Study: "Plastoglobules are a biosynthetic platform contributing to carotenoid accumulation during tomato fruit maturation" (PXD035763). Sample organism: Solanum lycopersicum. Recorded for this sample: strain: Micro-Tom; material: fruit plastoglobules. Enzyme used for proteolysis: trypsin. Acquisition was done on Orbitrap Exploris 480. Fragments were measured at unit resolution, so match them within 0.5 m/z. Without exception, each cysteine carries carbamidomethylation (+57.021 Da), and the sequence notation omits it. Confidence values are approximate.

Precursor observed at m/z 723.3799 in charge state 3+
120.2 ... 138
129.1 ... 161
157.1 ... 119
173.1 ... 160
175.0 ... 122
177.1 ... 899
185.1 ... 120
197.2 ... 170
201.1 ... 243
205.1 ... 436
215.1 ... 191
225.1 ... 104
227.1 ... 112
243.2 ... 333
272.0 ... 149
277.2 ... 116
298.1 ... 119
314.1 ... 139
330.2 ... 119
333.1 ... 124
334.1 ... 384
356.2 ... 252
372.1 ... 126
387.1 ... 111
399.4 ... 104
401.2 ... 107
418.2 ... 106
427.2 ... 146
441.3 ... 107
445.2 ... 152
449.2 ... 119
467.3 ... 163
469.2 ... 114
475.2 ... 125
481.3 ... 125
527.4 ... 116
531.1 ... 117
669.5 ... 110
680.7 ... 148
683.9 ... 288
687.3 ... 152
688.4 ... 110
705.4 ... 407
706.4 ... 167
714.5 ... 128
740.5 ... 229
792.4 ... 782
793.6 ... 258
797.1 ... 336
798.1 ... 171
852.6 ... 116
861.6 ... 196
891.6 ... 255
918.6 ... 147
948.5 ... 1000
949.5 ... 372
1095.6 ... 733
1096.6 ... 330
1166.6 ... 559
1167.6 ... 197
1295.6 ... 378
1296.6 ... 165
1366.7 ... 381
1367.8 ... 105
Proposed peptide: GFELELLAEAFGVSTETARK
Confidence in the match: high
Modified residues: none; Formula: C97H154N24O32; Monoisotopic mass: 2167.1161 Da; Error: +0.8 ppm; Matched intensity: 65%; Bond coverage: 14 of 19; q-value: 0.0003; Protein match: Cupin type-1 domain-containing protein (LOC101258989, A0A3Q7IWI5); Location: 220-239; Species: Solanum lycopersicum; Neutral mass: 2167.118 Da
Explained peaks: 475.2 y4; 705.4 y6; 792.4 y7; 891.6 y8; 948.5 y9; 1095.6 y10; 1166.6 y11; 1295.6 y12; 1366.7 y13; 683.9 y13^2; 740.5 y14^2; 797.1 y15^2; 861.6 y16^2; 205.1 b2; 334.1 b3; 129.1 y1-18; 356.2 y3-18; 852.6 y16-18^2; 177.1 a2; 120.2 immonium F; 706.4 y6 iso1; 793.6 y7 iso1; 949.5 y9 iso1; 1096.6 y10 iso1; 1167.6 y11 iso1; 1296.6 y12 iso1; 1367.8 y13 iso1